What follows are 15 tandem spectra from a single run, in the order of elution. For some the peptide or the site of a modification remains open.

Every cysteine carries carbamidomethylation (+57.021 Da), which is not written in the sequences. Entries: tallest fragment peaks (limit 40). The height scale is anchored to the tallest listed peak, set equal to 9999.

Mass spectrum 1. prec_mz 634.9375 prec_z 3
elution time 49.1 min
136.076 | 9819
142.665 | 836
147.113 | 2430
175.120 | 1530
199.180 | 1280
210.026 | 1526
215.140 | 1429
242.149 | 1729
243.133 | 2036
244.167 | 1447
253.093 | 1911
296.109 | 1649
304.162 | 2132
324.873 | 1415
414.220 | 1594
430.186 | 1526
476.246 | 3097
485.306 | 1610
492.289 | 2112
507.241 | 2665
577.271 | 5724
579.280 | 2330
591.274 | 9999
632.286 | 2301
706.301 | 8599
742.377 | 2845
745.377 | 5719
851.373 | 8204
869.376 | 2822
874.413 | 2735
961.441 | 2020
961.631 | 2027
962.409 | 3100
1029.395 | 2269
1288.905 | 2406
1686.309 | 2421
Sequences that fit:
* IYHAM(ox)LECYDN(deam)GANSK, 0.98
Calculated monoisotopic mass: 1901.7924 Da | Precursor error: -0.9 ppm | Source protein: L-serine dehydratase (sdaA, P56072) | Species: Helicobacter pylori
Fragment assignments: 147.11 -> y1; 476.25 -> y5; 591.27 -> y6; 706.30 -> y7; 1029.40 -> y9; 414.22 -> b3; 243.13 -> b4++; 632.29 -> b5; 745.38 -> b6; 874.41 -> b7; 136.08 -> imm Y

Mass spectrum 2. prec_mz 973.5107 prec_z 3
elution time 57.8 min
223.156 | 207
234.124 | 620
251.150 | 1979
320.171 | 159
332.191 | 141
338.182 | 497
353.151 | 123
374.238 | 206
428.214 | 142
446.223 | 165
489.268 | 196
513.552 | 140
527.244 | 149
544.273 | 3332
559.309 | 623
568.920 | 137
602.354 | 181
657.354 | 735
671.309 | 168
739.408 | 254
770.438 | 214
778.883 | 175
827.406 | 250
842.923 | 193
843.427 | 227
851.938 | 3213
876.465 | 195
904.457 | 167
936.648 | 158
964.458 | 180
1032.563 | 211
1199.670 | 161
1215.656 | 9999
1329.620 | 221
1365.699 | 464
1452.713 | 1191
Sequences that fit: unknown

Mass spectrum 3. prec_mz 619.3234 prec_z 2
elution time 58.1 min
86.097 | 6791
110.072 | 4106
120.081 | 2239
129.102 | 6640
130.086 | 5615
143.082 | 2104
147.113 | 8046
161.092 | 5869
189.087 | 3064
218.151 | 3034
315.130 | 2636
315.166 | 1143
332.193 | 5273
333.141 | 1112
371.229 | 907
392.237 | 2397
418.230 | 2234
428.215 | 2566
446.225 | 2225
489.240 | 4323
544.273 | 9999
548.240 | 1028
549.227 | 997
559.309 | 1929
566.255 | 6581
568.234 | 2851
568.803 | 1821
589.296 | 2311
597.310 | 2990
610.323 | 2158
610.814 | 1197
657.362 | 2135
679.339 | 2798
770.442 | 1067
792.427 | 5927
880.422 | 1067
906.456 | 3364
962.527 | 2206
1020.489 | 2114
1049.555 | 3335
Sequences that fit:
* TSSGIIIPDNAK with a sodium ion in place of a proton (+21.982 Da); the site is not settled, 0.90
Source protein: Co-chaperonin GroES (groES, P0A0R3) | Species: Helicobacter pylori
Fragment assignments: 147.11 -> y1; 218.15 -> y2; 332.19 -> y3; 566.26 -> y5; 679.34 -> y6; 792.43 -> y7; 962.53 -> y9; 1049.56 -> y10; 568.80 -> y11++; 189.09 -> b2; 333.14 -> b4; 446.23 -> b5; 559.31 -> b6; 906.46 -> b9; 1020.49 -> b10; 129.10 -> y1-H2O; 130.09 -> y1-NH3; 315.17 -> y3-NH3; 548.24 -> y5-H2O; 549.23 -> y5-NH3; 315.13 -> b4-H2O; 428.22 -> b5-H2O; 161.09 -> a2; 418.23 -> a5; 610.32 -> prec-H2O++; 610.81 -> prec-NH3++; 371.23 -> int(SGII); 86.10 -> imm L/I

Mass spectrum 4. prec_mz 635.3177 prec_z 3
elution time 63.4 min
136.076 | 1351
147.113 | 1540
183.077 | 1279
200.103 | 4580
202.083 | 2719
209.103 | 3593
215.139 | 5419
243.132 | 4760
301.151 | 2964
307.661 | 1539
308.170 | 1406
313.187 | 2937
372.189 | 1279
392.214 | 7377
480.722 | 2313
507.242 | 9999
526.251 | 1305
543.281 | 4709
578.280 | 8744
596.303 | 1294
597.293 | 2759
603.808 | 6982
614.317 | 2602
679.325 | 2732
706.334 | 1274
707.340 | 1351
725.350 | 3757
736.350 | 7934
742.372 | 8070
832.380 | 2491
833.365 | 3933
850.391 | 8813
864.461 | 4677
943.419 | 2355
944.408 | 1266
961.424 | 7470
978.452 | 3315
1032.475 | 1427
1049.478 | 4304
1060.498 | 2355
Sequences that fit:
* LESNVAQIAQNGTAN(deam)GSTK, 0.99
Calculated monoisotopic mass: 1902.9283 Da | Precursor error: +1.6 ppm | Source protein: Flagellar hook-associated protein FlgL (flgL, A0A438ZPH2) | Species: Helicobacter pylori
Fragment assignments: 147.11 -> y1; 392.21 -> y4; 507.24 -> y5; 578.28 -> y6; 679.33 -> y7; 736.35 -> y8; 850.39 -> y9; 978.45 -> y10; 1049.48 -> y11; 243.13 -> b2; 543.28 -> b5; 614.32 -> b6; 742.37 -> b7; 832.38 -> y9-H2O; 833.37 -> y9-NH3; 961.42 -> y10-NH3; 480.72 -> y10-H2O++; 1032.48 -> y11-NH3; 526.25 -> b5-NH3; 596.30 -> b6-H2O; 597.29 -> b6-NH3; 725.35 -> b7-NH3; 215.14 -> a2; 200.10 -> int(AQ); 202.08 -> int(SN); 301.15 -> int(SNV); 313.19 -> int(AQI); 372.19 -> int(SNVA)

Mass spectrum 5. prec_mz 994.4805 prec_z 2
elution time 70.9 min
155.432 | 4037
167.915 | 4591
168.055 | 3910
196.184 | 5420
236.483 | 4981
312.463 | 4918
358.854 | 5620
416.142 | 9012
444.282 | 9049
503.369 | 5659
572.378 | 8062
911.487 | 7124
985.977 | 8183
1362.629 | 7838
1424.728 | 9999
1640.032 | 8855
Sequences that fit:
* DANDFSQNALHSDKPSLK selected as M+1, 0.90
Calculated monoisotopic mass: 1985.9443 Da
Fragment assignments: 444.28 -> y4; 572.38 -> y5; 911.49 -> y8; 1424.73 -> y13; 416.14 -> b4

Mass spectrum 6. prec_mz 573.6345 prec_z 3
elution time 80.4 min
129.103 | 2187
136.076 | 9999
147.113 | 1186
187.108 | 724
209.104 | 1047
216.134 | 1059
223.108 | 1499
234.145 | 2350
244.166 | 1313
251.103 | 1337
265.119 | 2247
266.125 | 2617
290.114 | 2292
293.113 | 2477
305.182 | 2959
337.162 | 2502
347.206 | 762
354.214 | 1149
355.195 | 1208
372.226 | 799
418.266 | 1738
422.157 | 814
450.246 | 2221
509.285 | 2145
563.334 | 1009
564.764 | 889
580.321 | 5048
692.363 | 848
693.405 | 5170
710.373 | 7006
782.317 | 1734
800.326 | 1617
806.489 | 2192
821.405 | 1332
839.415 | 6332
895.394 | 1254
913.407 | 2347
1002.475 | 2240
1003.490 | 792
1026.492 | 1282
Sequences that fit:
* CN(-nh3)ESKPTILLAHQPK, 0.70
Fragment assignments: 147.11 -> y1; 244.17 -> y2; 372.23 -> y3; 509.29 -> y4; 580.32 -> y5; 693.41 -> y6; 347.21 -> y6++; 806.49 -> y7; 800.33 -> b7; 913.41 -> b8; 1026.49 -> b9; 129.10 -> y1-H2O; 354.21 -> y3-H2O; 355.20 -> y3-NH3; 782.32 -> b7-H2O; 895.39 -> b8-H2O; 337.16 -> int(AHQ); 450.25 -> int(LAHQ)

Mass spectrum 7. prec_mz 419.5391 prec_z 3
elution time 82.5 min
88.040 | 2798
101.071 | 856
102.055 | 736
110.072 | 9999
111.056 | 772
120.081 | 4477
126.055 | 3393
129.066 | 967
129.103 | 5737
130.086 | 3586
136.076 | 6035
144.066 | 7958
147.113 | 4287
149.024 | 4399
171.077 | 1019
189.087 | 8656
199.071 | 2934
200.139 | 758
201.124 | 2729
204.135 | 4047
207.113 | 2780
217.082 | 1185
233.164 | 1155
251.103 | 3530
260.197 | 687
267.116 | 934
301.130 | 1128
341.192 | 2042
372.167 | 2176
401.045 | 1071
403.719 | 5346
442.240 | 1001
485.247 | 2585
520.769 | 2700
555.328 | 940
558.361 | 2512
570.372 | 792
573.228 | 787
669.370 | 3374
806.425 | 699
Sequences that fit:
* DTAYHNLTHGK, 0.99
Calculated monoisotopic mass: 1255.5945 Da | Precursor error: +0.7 ppm
Fragment assignments: 147.11 -> y1; 204.14 -> y2; 341.19 -> y3; 442.24 -> y4; 555.33 -> y5; 669.37 -> y6; 806.43 -> y7; 403.72 -> y7++; 485.25 -> y8++; 520.77 -> y9++; 217.08 -> b2; 129.10 -> y1-H2O; 130.09 -> y1-NH3; 199.07 -> b2-H2O; 88.04 -> a1; 189.09 -> a2; 301.13 -> int(YH); 372.17 -> int(AYH); 110.07 -> imm H; 136.08 -> imm Y

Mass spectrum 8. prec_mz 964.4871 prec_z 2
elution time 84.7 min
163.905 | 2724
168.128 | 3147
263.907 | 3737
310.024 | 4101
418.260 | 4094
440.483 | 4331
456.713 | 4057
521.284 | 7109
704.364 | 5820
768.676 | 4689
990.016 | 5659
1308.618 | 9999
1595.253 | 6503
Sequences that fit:
* ALAQHVFNSANAGNDLSAK, 0.60
Fragment assignments: 418.26 -> y4; 704.36 -> y7; 1308.62 -> y13; 521.28 -> b5

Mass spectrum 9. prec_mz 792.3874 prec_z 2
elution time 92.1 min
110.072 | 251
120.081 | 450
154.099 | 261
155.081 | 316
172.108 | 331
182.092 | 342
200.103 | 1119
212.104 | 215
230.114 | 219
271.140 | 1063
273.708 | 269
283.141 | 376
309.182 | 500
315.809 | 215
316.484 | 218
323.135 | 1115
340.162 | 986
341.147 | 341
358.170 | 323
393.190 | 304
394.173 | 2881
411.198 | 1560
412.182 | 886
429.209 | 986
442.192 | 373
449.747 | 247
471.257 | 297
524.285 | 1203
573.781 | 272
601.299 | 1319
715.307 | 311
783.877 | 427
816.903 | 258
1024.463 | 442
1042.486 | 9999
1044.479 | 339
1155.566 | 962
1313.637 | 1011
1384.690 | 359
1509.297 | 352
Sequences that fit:
* QAASAIPTQN(deam)GSFYK, 0.90
Calculated monoisotopic mass: 1582.7627 Da | Precursor error: -1.6 ppm
Fragment assignments: 601.30 -> y5; 1042.49 -> y9; 1155.57 -> y10; 1313.64 -> y12; 1384.69 -> y13; 200.10 -> b2; 271.14 -> b3; 358.17 -> b4; 429.21 -> b5; 1024.46 -> y9-H2O; 182.09 -> b2-H2O; 340.16 -> b4-H2O; 341.15 -> b4-NH3; 411.20 -> b5-H2O; 412.18 -> b5-NH3; 524.29 -> b6-H2O; 172.11 -> a2; 783.88 -> prec-NH3++; 212.10 -> int(TQ-H2O); 230.11 -> int(TQ); 442.19 -> int(PTQN(deam)); 120.08 -> imm F

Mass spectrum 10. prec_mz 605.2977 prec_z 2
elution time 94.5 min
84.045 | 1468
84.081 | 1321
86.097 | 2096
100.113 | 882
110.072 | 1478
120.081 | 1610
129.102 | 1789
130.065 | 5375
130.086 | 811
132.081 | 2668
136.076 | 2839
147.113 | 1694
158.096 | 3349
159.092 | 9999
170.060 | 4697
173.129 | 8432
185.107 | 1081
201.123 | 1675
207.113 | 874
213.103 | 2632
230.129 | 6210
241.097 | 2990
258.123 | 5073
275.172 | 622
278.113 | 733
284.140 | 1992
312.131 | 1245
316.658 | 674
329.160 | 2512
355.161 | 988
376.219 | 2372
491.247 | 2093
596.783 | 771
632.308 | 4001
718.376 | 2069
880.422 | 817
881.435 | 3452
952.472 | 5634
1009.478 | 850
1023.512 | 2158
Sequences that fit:
* WAAYNLDTQK, 0.99
Calculated monoisotopic mass: 1208.5826 Da | Precursor error: -1.4 ppm | Source protein: Superoxide dismutase [Fe] (sodB, P43312) | Species: Helicobacter pylori
Fragment assignments: 147.11 -> y1; 275.17 -> y2; 376.22 -> y3; 491.25 -> y4; 718.38 -> y6; 881.44 -> y7; 952.47 -> y8; 1023.51 -> y9; 258.12 -> b2; 329.16 -> b3; 129.10 -> y1-H2O; 130.09 -> y1-NH3; 230.13 -> a2; 596.78 -> prec-NH3++; 278.11 -> int(YN); 84.05 -> imm Q-NH3; 84.08 -> imm K-NH3; 86.10 -> imm L/I; 136.08 -> imm Y; 159.09 -> imm W

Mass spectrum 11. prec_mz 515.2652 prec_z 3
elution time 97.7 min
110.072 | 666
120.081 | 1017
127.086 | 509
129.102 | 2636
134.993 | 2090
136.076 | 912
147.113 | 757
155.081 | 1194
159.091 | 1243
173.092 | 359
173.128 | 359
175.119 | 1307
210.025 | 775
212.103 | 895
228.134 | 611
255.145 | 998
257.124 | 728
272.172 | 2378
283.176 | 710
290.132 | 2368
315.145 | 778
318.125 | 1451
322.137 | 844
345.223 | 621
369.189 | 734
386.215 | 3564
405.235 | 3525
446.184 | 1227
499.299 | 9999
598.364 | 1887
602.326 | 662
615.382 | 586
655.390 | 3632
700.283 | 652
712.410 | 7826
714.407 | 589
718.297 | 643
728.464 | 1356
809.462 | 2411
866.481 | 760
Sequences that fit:
* MWQQSGPGGIINPR selected as M+3, 0.99
Calculated monoisotopic mass: 1539.7616 Da
Fragment assignments: 175.12 -> y1; 272.17 -> y2; 386.22 -> y3; 499.30 -> y4; 318.13 -> b2; 446.18 -> b3; 718.30 -> b6; 255.15 -> y2-NH3; 369.19 -> y3-NH3; 700.28 -> b6-H2O; 290.13 -> a2; 127.09 -> int(GP-CO); 155.08 -> int(GP); 212.10 -> int(NP); 228.13 -> int(IN); 257.12 -> int(QQ); 315.15 -> int(WQ); 159.09 -> imm W

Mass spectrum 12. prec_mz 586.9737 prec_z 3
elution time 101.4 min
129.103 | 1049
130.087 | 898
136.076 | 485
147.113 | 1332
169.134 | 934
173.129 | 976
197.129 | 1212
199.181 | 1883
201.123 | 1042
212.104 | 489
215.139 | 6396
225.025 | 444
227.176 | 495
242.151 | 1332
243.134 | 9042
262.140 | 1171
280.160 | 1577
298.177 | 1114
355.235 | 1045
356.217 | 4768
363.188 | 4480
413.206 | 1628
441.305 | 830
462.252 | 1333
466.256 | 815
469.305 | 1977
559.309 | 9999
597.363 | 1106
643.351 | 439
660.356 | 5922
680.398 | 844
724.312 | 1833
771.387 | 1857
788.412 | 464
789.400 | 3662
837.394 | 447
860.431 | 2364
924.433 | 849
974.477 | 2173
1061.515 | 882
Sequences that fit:
* IEIIQTSNAQ(deam)TPVTDK, 0.60
* IEILQTSNAQ(deam)TPVTDK, 0.30
Fragment assignments under the best match: 147.11 -> y1; 262.14 -> y2; 363.19 -> y3; 462.25 -> y4; 559.31 -> y5; 280.16 -> y5++; 660.36 -> y6; 789.40 -> y7; 860.43 -> y8; 974.48 -> y9; 1061.52 -> y10; 243.13 -> b2; 356.22 -> b3; 469.31 -> b4; 597.36 -> b5; 129.10 -> y1-H2O; 130.09 -> y1-NH3; 771.39 -> y7-H2O; 680.40 -> b6-H2O; 215.14 -> a2; 441.31 -> a4; 169.13 -> int(PV-CO); 173.13 -> int(VT-CO); 197.13 -> int(PV); 199.18 -> int(II-CO); 201.12 -> int(VT); 227.18 -> int(II); 242.15 -> int(IQ); 298.18 -> int(TPV); 355.24 -> int(IIQ); 413.21 -> int(PVTD)

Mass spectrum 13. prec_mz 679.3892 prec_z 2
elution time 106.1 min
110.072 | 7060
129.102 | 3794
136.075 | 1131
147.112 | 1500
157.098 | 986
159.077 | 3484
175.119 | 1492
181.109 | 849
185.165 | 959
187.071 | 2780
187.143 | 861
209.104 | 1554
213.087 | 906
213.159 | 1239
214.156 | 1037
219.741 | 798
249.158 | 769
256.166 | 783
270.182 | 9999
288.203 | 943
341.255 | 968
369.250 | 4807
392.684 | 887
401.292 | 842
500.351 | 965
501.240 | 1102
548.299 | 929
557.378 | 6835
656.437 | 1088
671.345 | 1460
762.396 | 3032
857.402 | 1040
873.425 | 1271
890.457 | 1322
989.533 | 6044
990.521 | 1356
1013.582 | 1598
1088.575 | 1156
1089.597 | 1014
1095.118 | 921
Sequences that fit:
* GVLVVQTAQN(deam)VTK, 0.70
* GVLVVQTAQ(deam)NVTK, 0.25
Source protein: Large ribosomal subunit protein uL23 (rplW, P66119) | Species: Helicobacter pylori
Fragment assignments under the best match: 147.11 -> y1; 762.40 -> y7; 890.46 -> y8; 989.53 -> y9; 157.10 -> b2; 270.18 -> b3; 369.25 -> b4; 873.43 -> y8-NH3; 129.10 -> a2; 341.26 -> a4; 185.17 -> int(VL-CO); 213.16 -> int(VL)

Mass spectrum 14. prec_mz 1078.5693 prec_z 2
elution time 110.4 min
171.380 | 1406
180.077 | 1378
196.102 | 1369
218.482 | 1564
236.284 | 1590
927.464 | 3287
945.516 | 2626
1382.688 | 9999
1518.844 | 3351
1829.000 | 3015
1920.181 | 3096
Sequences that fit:
* HEKNGAFVGISLEVGRADQK selected as M+1, 0.35
Fragment assignments: 1518.84 -> y14; 1382.69 -> b13

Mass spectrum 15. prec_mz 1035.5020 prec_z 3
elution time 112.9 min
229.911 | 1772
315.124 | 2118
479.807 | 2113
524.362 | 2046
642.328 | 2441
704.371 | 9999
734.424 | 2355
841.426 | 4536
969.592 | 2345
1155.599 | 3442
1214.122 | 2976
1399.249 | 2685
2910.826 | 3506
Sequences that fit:
* KTNPNSPQGIQDNYYIDSNIHSQVQSR selected as M+1, 0.35
* KTNPNSPQGIQDDYYIDSNIHSQVQSR, 0.20
Fragment assignments under the best match: 704.37 -> y6; 841.43 -> y7; 1155.60 -> y10; 642.33 -> b6

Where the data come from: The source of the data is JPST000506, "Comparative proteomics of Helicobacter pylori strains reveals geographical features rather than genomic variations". Recorded for this sample: organism: Helicobacter pylori. Protein digestion was performed with trypsin.